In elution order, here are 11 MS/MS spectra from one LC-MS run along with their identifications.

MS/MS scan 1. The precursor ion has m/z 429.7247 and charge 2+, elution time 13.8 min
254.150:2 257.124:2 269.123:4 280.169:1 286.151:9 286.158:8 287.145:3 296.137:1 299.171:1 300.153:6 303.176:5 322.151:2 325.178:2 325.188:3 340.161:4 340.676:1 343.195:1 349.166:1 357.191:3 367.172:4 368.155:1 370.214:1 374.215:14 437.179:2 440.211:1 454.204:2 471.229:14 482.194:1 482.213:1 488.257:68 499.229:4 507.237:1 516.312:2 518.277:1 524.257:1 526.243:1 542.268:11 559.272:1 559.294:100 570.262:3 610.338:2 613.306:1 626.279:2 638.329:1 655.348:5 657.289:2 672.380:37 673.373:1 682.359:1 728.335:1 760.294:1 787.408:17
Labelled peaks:
ion	m/z
y(5)	559.294
y(4)	488.257
y(6)	672.380
y(7)	787.408
y(3)	374.215
y(4)-NH3	471.229
y(5)-NH3	542.268
y(2)-NH3	286.151
b(3)	300.153
y(6)-NH3	655.348
y(2)	303.176
y(3)-NH3	357.191
int. ANA	257.124
int. LAN	299.171
Proposed peptide: ADLANAQR
Reliability: 0.99
Competing matches: none
Backbone bonds with an ion: 6 of 7 | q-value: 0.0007

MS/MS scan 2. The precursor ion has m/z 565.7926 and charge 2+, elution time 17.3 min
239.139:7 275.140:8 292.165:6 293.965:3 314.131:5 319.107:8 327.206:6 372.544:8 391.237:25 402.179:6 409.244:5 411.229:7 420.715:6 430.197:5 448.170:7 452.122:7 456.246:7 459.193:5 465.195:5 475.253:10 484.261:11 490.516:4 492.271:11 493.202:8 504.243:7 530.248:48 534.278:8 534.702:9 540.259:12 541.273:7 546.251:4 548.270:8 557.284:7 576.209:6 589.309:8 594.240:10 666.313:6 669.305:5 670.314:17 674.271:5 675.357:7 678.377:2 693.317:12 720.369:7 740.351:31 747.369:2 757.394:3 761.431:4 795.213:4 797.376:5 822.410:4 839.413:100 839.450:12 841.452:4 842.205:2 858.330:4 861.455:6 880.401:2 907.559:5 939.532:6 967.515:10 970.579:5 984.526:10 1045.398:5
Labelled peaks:
ion	m/z
y(7)	839.413
y(6)	740.351
b(3)	391.237
y(4)	540.259
y(8)++	484.261
y(8)	967.515
y(8)-H2O++	475.253
b(2)-NH3	275.140
p-NH3++	557.284
b(6)	720.369
y(3)	411.229
b(2)	292.165
y(5)	669.305
Proposed peptide: YKVAEETYK
Reliability: 0.99
Competing matches: none
Backbone bonds with an ion: 6 of 8 | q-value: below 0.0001

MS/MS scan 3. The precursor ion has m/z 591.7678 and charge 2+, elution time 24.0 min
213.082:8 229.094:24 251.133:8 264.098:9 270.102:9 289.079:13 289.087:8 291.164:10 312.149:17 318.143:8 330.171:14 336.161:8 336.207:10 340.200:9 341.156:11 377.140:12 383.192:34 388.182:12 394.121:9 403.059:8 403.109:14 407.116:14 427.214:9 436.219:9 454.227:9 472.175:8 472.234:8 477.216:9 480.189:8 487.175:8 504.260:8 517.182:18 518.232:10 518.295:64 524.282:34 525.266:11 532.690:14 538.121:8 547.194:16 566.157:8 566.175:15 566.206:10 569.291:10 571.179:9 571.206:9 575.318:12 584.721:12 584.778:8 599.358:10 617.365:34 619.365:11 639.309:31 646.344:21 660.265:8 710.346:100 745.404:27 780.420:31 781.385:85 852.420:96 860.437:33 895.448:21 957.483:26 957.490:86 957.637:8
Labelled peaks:
ion	m/z
y(5)	518.295
y(6)	617.365
y(7)	780.420
y(8)	895.448
b(5)	566.175
b(4)	403.109
y(4)-NH3	388.182
y(6)-H2O	599.358
y(3)	291.164
y(5)-NH3++	251.133
Proposed peptide: DGDDYVLNGSK
Reliability: 0.99
Competing matches: none
Backbone bonds with an ion: 5 of 10 | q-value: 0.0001

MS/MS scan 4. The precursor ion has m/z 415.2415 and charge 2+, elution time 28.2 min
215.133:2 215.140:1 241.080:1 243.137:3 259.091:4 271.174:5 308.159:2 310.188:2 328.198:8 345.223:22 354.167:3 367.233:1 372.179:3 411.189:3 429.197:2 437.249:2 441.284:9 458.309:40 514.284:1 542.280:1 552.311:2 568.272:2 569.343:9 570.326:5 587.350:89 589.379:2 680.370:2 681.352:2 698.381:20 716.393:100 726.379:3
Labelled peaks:
ion	m/z
y(6)	716.393
y(5)	587.350
y(4)	458.309
y(3)	345.223
y(6)-H2O	698.381
y(5)-H2O	569.343
y(4)-NH3	441.284
y(3)-NH3	328.198
y(5)-NH3	570.326
y(2)-NH3	271.174
int. EE	259.091
b(3)	372.179
b(3)-H2O	354.167
b(2)	243.137
int. EELG	429.197
a(2)	215.140
a(5)	514.284
int. EE-H2O	241.080
b(5)	542.280
Proposed peptide: IEELGLR
Reliability: 0.99
Competing matches: none
Backbone bonds with an ion: 5 of 6 | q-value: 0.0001

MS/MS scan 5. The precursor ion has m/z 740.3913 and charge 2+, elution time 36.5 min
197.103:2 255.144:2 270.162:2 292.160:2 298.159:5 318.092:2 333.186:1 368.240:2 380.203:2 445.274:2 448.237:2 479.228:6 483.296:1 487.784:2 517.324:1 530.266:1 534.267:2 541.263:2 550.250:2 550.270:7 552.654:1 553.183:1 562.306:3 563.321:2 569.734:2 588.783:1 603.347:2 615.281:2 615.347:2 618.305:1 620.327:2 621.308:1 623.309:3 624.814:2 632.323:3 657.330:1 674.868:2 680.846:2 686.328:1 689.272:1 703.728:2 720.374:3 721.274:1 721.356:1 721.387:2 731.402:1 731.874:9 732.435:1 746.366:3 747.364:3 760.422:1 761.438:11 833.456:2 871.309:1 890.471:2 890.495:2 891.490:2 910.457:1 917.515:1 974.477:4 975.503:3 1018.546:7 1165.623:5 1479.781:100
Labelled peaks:
ion	m/z
p	1479.781
p-NH3++	731.874
y(12)	1018.546
y(6)	550.270
y(5)	479.228
b(2)-NH3	298.159
y(13)	1165.623
y(8)	720.374
y(9)	833.456
y(10)	890.471
y(7)	621.308
b(7)	760.422
p-H2O++	731.402
Proposed peptide: KWFGAGIVAAGMGSK
Reliability: 0.99
Competing matches: none
Backbone bonds with an ion: 8 of 14 | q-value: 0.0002

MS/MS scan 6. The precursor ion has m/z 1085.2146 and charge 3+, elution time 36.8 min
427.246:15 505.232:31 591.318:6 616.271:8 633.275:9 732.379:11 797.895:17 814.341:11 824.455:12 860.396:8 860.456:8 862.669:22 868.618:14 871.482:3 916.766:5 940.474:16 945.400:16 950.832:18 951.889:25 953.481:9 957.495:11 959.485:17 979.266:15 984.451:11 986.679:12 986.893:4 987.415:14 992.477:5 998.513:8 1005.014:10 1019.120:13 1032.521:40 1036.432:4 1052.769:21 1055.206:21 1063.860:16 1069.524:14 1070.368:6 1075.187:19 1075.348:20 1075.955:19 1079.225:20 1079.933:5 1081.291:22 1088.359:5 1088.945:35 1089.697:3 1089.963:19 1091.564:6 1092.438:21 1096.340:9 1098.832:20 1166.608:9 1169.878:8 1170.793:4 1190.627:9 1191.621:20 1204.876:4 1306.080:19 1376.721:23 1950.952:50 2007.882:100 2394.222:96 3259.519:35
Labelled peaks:
ion	m/z
y(23)	2394.222
b(18)	1950.952
b(19)++	1032.521
p-H2O+++	1079.225
y(18)++	959.485
b(17)++	940.474
b(8)	957.495
b(5)	633.275
y(11)	1190.627
b(16)++	860.456
Proposed peptide: MC[+57.0215]LVEVKPGPPKPQASC[+57.0215]ALPAAEGQEIFTK
Reliability: 0.90
Competing matches: none
Backbone bonds with an ion: 8 of 29 | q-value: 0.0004

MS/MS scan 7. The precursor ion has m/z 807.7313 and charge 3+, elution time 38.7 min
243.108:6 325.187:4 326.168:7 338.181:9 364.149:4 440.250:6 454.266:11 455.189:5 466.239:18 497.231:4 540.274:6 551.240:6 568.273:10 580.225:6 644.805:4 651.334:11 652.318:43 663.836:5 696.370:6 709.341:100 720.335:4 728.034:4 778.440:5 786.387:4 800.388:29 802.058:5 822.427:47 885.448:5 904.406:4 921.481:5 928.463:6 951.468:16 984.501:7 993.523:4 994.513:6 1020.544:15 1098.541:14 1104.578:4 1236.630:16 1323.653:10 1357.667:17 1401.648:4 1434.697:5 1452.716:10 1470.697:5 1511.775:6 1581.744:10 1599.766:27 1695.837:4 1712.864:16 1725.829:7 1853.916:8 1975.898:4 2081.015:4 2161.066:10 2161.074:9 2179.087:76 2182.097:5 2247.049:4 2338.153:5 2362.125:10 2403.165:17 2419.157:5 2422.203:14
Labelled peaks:
ion	m/z
y(5)	709.341
y(18)	2179.087
y(6)	822.427
y(4)	652.318
b(15)++	800.388
b(15)	1599.766
y(3)	466.239
b(16)	1712.864
b(12)	1236.630
y(7)	951.468
b(10)	1020.544
y(8)	1098.541
int. PDLK	454.266
b(6)	568.273
b(14)-H2O	1452.716
b(13)	1323.653
b(15)-H2O	1581.744
y(18)-H2O	2161.074
y(2)	338.181
y(15)	1853.916
y(14)	1725.829
a(6)	540.274
b(3)	243.108
b(7)	696.370
b(6)-NH3	551.240
b(9)	921.481
b(17)++	885.448
b(5)	455.189
p-NH3+++	802.058
y(11)	1401.648
int. SFE	364.149
b(20)	2247.049
int. PQV	325.187
b(16)-NH3	1695.837
b(11)-NH3	1104.578
Proposed peptide: AGNPDLKPQVTDSFELGWQYR
Reliability: 0.99
Competing matches: none
Backbone bonds with an ion: 15 of 20 | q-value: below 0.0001

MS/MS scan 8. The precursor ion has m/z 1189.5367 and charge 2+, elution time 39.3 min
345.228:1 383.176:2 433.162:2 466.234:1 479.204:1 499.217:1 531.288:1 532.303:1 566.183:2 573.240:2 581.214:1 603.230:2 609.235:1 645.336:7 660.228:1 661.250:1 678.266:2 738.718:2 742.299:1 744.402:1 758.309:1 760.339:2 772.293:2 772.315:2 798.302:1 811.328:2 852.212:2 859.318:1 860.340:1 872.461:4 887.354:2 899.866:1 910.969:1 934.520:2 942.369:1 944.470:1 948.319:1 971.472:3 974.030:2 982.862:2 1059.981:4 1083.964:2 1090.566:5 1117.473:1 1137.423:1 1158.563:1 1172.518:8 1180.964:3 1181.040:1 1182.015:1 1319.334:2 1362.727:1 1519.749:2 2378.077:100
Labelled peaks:
ion	m/z
p	2378.077
y(5)	645.336
y(9)	1090.566
y(7)	872.461
y(19)++	1059.981
y(14)	1519.749
b(6)	772.293
b(7)	859.318
y(6)	744.402
b(8)-H2O	942.369
b(5)	609.235
p-NH3++	1181.040
y(4)	531.288
Proposed peptide: MQFDSYSTGGDVFAQVNEQVR
Reliability: 0.90
Competing matches: none
Backbone bonds with an ion: 9 of 20 | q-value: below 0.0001

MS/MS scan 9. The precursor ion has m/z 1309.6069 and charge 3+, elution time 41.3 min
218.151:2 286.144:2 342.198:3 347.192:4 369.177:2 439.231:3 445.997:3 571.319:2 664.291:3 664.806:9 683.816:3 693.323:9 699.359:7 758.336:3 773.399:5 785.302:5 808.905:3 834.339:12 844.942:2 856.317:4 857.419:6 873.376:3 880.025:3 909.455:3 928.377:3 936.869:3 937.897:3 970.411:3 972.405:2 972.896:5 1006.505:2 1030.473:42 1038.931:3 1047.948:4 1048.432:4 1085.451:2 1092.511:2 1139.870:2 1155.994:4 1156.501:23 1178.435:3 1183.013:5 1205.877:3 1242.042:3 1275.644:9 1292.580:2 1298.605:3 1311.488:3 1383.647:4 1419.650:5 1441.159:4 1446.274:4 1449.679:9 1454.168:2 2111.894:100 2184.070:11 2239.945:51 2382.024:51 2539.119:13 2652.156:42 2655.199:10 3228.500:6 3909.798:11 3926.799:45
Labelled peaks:
ion	m/z
y(21)	2111.894
y(22)	2239.945
y(24)	2382.024
p	3926.799
y(10)	1030.473
y(27)	2652.156
y(8)	834.339
b(22)	2184.070
b(12)	1275.644
b(6)	699.359
b(8)	857.419
y(33)	3228.500
y(24)-NH3++	1183.013
y(23)++	1155.994
y(21)-NH3++	1047.948
y(3)	347.192
y(14)-H2O++	683.816
y(13)++	664.291
y(18)-NH3++	928.377
b(3)	342.198
y(18)++	936.869
y(2)	218.151
y(19)++	972.405
y(30)++	1454.168
int. PAAE	369.177
Proposed peptide: EVIDLEGTYAAINGVAAQPAAEDDEGPAEPVDDEAGEAK
Reliability: 0.85
Competing matches: none
Backbone bonds with an ion: 17 of 38 | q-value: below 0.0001

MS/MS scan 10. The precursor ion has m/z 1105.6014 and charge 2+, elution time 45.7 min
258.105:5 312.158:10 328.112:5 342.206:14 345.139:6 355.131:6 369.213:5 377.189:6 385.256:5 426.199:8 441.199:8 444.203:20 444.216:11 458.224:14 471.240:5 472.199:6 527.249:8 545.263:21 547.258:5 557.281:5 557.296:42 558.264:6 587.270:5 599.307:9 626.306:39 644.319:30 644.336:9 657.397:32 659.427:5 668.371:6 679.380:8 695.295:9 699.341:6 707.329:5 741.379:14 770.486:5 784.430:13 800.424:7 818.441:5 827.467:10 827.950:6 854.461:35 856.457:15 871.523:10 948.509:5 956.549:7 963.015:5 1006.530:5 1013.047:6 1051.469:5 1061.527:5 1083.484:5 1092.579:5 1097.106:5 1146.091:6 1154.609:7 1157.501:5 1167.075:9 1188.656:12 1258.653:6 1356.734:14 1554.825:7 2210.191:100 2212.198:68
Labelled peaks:
ion	m/z
p	2210.191
b(5)	557.296
b(6)-H2O	626.306
b(8)	854.461
y(7)	657.397
b(6)	644.319
b(4)	444.203
int. SQEI	458.224
b(7)	741.379
y(13)	1356.734
y(11)	1188.656
y(9)	871.523
y(16)++	827.467
b(4)-H2O	426.199
int. SQE	345.139
p-NH3++	1097.106
y(8)	770.486
y(18)++	948.509
int. PSIA	369.213
y(16)-H2O++	818.441
Proposed peptide: VSQEISPLPAMWTLPSIAAAK
Reliability: 0.99
Competing matches: none
Backbone bonds with an ion: 10 of 20 | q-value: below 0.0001

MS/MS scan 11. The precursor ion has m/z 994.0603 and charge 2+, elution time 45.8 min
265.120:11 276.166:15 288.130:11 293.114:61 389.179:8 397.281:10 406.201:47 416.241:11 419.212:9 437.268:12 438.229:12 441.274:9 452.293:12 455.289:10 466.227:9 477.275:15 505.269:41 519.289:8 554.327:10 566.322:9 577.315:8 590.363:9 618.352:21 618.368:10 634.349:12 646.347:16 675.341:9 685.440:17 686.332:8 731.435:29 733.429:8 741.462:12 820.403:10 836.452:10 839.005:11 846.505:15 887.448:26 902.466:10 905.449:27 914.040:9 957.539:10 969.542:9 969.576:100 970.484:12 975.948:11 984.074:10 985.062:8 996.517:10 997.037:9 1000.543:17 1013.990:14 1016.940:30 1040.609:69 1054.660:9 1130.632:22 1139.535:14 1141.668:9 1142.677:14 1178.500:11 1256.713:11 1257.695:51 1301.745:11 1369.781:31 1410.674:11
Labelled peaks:
ion	m/z
y(9)	969.576
y(10)	1040.609
b(2)	293.114
b(3)	406.201
b(4)	505.269
y(13)	1369.781
b(6)	731.435
b(5)	618.352
b(9)-H2O	1000.543
y(6)	646.347
a(4)	477.275
y(2)	276.166
a(2)	265.120
y(16)-H2O++	839.005
int. EIVL	455.289
int. VLLD	441.274
y(11)	1141.668
p-H2O++	985.062
y(14)-NH3++	733.429
Proposed peptide: YEIVLLDTAPLLAIADTR
Reliability: 0.99
Competing matches: none
Backbone bonds with an ion: 10 of 17 | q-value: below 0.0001

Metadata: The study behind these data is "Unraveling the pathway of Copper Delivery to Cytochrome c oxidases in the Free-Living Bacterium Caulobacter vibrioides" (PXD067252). Species of origin: Caulobacter vibrioides NA1000. Experimental condition: strain: NA1000; material: whole cells. Digestion was done with trypsin. Mass spectrometer: timsTOF Pro.